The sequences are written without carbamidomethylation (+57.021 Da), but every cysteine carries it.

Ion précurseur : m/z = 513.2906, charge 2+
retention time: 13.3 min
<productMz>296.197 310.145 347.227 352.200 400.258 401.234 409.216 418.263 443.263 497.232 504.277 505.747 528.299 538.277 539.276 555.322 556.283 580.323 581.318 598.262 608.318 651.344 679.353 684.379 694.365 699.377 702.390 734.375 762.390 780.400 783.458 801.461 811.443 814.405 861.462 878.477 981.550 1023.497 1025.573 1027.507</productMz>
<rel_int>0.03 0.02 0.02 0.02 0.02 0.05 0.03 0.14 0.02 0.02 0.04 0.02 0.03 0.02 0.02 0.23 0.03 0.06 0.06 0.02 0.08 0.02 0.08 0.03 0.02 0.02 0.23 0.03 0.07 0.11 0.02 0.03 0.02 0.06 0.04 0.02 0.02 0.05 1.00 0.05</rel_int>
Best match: [-18.0106]-ELVFHATVK
Probability correct: 70%
Precursor neutral mass: 1024.567 Da
Peak annotations: 347.227 y3, 418.263 y4, 555.322 y5, 702.390 y6, 801.461 y7, 401.234 y7++, 608.318 b5, 679.353 b6, 780.400 b7, 400.258 y4-H2O, 684.379 y6-H2O, 762.390 b7-H2O, 861.462 b8-H2O, 296.197 a3, 580.323 a5, 1025.573 precursor, 409.216 HATV internal

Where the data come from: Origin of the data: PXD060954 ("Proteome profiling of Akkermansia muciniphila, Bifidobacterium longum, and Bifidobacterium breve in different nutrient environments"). The sample material stems from Akkermansia muciniphila ATCC BAA-835. Experimental condition: strain: ATCC BAA-835; treatment: monoculture; medium: BHI base medium; material: cell pellet; time: 24 h. Enzyme: trypsin. Spectra were acquired on timsTOF Pro.